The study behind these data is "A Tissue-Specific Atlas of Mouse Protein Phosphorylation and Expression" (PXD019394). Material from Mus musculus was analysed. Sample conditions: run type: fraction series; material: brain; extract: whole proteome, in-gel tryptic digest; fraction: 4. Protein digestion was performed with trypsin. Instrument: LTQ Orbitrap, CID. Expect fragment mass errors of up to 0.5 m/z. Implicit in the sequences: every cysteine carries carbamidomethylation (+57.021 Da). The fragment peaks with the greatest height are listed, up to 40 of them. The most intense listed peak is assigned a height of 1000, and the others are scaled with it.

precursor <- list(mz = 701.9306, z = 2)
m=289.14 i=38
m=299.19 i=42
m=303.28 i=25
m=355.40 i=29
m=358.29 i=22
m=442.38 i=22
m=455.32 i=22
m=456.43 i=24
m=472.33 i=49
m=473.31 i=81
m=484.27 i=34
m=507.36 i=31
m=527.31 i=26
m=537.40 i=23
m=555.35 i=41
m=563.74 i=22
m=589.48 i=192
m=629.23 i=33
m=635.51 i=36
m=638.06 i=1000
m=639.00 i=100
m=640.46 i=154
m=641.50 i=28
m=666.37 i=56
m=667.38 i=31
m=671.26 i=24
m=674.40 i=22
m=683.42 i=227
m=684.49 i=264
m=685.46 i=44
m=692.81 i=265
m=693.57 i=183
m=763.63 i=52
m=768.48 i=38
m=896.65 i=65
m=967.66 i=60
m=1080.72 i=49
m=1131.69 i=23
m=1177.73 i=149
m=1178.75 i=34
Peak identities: 456.43 y4, 640.46 y6, 768.48 y7, 896.65 y8, 967.66 y9, 484.27 y9++, 1080.72 y10, 1177.73 y11, 589.48 y11++, 638.06 y12++, 507.36 b5, 635.51 b6, 763.63 b7, 1131.69 b11, 692.81 prec-H2O++, 641.50 y6 13C, 1178.75 y11 13C
Rank 1: KPPLAQKPSIAPR
Match confidence: confident, 99%
Formula: C64H111N19O16 | Bonds covered: 9 of 12 | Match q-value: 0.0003 | From protein: Huntingtin-interacting protein 1-related protein (Hip1r, Q9JKY5) | Position in protein: 1037-1049 | Neutral mass: 1401.847 Da | Order not fixed by the main ion series: P8-S9, I10-A11, P12-R13